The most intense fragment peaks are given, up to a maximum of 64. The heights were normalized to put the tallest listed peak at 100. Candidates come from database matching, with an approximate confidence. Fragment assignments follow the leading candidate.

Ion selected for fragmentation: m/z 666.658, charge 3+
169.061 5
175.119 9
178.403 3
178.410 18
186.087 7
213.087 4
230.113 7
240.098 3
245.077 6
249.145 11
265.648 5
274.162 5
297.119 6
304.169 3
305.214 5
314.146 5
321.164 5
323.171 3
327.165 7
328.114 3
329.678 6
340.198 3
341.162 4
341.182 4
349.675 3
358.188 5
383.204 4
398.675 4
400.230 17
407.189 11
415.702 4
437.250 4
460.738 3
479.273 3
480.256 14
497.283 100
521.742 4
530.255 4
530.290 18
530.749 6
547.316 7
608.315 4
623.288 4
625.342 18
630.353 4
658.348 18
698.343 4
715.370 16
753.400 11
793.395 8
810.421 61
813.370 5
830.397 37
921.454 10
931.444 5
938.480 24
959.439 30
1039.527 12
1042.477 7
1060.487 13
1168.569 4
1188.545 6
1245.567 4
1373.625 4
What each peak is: {"175.119": "y1 +R", "400.230": "y3 +PQ", "497.283": "y4 +P", "249.145": "y4(2+)", "625.342": "y5 +Q", "753.400": "y6 +Q", "810.421": "y7 +G", "938.480": "y8 +Q", "1039.527": "y9 +T", "1168.569": "y10 +E", "530.290": "b2 +[TMTpro]-E[Dehydrated]N", "658.348": "b3 +Q", "715.370": "b4 +G", "830.397": "b5 +D", "959.439": "b6 +E", "1060.487": "b7 +T", "1188.545": "b8 +Q", "1245.567": "b9 +G", "1373.625": "b10 +Q", "383.204": "y3-17", "479.273": "y4-18", "480.256": "y4-17", "608.315": "y5-17", "793.395": "y7-17", "921.454": "y8-17", "698.343": "b4-17", "813.370": "b5-17", "1042.477": "b7-18", "630.353": "a3", "931.444": "a6", "186.087": "int QG", "230.113": "int TQ", "245.077": "int DE", "314.146": "int QGQ", "323.171": "int QPP", "305.214": "cleaved tag"}
Leading candidate: [TMTpro]-E[Dehydrated]NQGDETQGQQPPQR
How sure: 0.85
Elemental formula: C75[13C]7H129N25[15N]2O31; Calculated mass: 1996.9523 Da; Intensity explained: 78%; Protein's organism: Homo sapiens; Neutral mass: 1996.952 Da

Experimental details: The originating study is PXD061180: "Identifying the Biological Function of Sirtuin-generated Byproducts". This one is from Homo sapiens. Sample conditions: strain: HCT116; material: cell lysate; extract: soluble fraction after 48-58 °C heat gradient; multiplexed treatments: water control, O-acetyl-ADP-ribose, ADP-ribose, nicotinamide, NAD, AMP (1 mM each). Proteins were proteolysed with trypsin. Mass spectrometer: Orbitrap Fusion Lumos. Fragmentation method: HCD.